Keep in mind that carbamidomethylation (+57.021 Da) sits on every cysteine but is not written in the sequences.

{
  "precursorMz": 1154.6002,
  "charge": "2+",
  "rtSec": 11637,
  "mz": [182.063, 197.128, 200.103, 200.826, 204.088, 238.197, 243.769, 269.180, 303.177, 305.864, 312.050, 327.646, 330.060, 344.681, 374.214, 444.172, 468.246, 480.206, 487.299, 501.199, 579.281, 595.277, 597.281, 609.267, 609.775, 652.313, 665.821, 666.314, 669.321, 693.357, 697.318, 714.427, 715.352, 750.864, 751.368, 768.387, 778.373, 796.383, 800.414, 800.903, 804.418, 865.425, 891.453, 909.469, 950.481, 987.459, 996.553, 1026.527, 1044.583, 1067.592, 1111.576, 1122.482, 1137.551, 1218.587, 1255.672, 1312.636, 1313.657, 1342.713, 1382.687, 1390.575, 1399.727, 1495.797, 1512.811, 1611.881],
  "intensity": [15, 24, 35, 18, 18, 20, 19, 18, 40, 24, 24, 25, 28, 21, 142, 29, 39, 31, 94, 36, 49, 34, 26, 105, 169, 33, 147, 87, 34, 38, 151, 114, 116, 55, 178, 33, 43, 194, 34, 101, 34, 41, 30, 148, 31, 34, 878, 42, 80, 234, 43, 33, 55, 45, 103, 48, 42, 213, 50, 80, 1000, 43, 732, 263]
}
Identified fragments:
y2	303.18
y3	374.21
y4	487.30
y7	714.43
y10	996.55
y11	1067.59
y13	1255.67
y14	1342.71
y15	1399.73
y16	1512.81
y17	1611.88
b2	200.10
b4	444.17
b5	501.20
b7	697.32
b8	796.38
b9	909.47
b14	1312.64
y15-NH3	1382.69
y16-NH3	1495.80
b8-H2O	778.37
b9-H2O	891.45
b12-NH3	1137.55
a7	669.32
a8	768.39
PV internal	197.13
Suggested sequence: AQEDGPVVIGSTSAPGQGGILAQR
Confidence: secure, 99%
Modifications: none; Formula: C97H162N30O35; Matched intensity: 71%; From protein: Translocon-associated protein subunit beta (SSR2, P43308); Taxon: Homo sapiens; Observed mass: 2307.186 Da; Order taken from the database: A1-Q2, E3-D4, P6-V7, T12-S13, P15-Q17, G18-I20, Q23-R24

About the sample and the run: Origin (species): Homo sapiens. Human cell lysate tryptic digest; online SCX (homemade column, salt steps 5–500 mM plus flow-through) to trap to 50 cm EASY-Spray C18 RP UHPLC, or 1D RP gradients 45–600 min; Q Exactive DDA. The sample: material: cell lysate tryptic digest; method: 1D RP UHPLC-MS/MS, 480 min gradient. Fragmented by HCD.